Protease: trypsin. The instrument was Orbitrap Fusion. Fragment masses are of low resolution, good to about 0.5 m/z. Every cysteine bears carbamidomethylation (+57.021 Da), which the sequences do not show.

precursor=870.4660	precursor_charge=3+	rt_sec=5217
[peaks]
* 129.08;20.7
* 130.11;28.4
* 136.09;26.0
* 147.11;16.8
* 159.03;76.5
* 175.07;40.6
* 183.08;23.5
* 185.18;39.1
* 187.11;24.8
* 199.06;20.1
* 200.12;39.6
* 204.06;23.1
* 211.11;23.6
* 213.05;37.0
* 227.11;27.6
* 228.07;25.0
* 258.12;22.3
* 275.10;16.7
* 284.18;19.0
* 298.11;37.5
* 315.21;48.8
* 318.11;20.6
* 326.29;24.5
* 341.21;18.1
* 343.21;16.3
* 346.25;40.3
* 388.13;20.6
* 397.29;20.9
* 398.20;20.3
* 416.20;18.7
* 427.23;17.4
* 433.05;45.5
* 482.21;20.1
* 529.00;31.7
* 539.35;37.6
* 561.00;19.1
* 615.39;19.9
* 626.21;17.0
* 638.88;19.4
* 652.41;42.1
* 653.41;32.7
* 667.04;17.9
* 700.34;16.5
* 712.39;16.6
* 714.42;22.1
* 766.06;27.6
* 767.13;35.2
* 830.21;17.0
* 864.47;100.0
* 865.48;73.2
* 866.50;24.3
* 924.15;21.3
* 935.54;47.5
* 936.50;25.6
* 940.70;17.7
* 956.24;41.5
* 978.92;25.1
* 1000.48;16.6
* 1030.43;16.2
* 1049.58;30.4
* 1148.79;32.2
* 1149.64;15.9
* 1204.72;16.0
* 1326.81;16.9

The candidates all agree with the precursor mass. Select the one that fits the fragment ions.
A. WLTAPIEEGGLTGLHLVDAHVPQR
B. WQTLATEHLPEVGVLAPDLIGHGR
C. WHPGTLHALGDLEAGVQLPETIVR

WQTLATEHLPEVGVLAPDLIGHGR, listed as B.

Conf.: 99%
Marked peaks: immonium W 159.03 | y1 175.07 | y3++ 185.18 | b2-NH3 298.11 | b2 315.21 | a3 388.13 | b3 416.20 | y5 539.35 | y6 652.41 | y8 864.47 | y9 935.54 | y9 13C 936.50 | y12 1204.72